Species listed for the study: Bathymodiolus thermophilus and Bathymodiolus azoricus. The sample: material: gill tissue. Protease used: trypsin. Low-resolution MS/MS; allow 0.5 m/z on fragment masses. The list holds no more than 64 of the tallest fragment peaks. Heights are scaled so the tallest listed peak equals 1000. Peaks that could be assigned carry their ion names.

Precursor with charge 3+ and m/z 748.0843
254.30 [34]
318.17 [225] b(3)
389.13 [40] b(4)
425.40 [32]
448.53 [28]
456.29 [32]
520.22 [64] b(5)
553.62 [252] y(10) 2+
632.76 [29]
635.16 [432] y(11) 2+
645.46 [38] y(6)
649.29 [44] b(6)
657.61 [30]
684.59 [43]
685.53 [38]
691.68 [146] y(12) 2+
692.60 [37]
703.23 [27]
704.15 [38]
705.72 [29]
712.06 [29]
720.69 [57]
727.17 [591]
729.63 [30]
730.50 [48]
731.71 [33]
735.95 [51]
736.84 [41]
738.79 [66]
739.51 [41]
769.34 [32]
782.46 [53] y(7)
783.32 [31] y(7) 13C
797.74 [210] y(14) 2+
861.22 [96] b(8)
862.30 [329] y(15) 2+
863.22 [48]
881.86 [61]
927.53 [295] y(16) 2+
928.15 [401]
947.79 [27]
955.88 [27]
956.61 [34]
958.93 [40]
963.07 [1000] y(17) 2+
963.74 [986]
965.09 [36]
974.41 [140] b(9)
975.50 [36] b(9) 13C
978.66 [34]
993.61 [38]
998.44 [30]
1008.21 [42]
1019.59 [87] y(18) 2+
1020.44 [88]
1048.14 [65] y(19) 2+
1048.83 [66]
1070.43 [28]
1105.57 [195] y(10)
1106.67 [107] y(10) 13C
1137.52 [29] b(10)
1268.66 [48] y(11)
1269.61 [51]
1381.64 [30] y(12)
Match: M(+15.99)GLAMEVILYPIIHSLIANK [high, 99%]
Modified residues: oxidation on M1; Formula: C103H172N24O27S2; Mass error: +2.0 ppm; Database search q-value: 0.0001; Neutral mass: 2241.231 Da; Residues the ladder does not order: V7-I8, P11-I13, S15-K20